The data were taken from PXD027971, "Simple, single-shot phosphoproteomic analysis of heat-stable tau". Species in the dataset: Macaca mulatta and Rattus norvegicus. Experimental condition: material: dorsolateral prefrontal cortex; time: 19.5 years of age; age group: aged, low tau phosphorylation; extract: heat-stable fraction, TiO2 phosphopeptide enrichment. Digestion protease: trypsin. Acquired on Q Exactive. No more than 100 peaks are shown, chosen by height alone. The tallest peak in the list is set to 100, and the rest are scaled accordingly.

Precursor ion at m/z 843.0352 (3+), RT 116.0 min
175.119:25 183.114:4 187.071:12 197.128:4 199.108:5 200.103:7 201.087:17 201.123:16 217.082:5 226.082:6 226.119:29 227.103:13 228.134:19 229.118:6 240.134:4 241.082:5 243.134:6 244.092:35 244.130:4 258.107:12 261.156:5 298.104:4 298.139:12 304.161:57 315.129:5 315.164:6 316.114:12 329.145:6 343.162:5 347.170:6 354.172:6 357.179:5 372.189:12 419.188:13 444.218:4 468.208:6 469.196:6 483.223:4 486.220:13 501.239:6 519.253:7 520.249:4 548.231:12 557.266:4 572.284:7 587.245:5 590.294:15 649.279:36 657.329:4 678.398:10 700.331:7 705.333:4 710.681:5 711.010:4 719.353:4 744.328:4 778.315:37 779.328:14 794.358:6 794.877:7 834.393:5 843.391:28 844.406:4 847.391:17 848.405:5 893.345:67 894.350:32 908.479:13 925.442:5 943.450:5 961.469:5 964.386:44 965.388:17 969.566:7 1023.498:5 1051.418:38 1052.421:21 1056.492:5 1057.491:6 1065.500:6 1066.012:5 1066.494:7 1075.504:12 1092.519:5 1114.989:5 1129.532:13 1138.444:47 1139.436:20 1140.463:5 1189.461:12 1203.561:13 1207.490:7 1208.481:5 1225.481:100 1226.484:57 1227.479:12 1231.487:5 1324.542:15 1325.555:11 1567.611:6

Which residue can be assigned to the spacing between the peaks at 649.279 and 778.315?
Difference 129.036, in line with glutamate (E) (residue mass 129.043).

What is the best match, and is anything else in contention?
GSVQFAQEIDQVSSSADETEDER
ID confidence: 90%

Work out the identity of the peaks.
y1 +R at 175.119 | y2 +E at 304.161 | y3 +D at 419.188 | y4 +E at 548.231 | y5 +T at 649.279 | y6 +E at 778.315 | y7 +D at 893.345 | y8 +A at 964.386 | y9 +S at 1051.418 | y10 +S at 1138.444 | y11 +S at 1225.481 | y12 +V at 1324.542 | y14 +DQ at 1567.611 | b3 +GSV at 244.130 | b4 +Q at 372.189 | b5 +F at 519.253 | b6 +A at 590.294 | b8 +QE at 847.391 | b10 +ID at 1075.504 | b11 +Q at 1203.561 | b3-H2O at 226.119 | b4-H2O at 354.172 | b5-H2O at 501.239 | b6-H2O at 572.284 | b7-H2O at 700.331 | b9-NH3 at 943.450 | b10-H2O at 1057.491 | int. AD at 187.071 | int. AQ at 200.103 | int. ID-CO at 201.123 | int. VQ at 228.134 | int. ID at 229.118 | int. EI at 243.134 | int. DQ at 244.092 | int. QE at 258.107 | int. ADE-H2O at 298.104 | int. SVQ at 315.164 | int. ADE at 316.114 | int. AQE at 329.145 | int. DQV at 343.162 | int. QFA at 347.170 | int. IDQ at 357.179 | int. QEID at 486.220 | y7 isotope at 894.350 | y8 isotope at 965.388 | y9 isotope at 1052.421 | y11 isotope at 1226.484 | y11 2nd isotope at 1227.479 | y12 isotope at 1325.555

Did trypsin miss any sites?
None were missed.

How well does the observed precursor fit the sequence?
The error is -6.2 ppm relative to the theoretical m/z of 843.0404.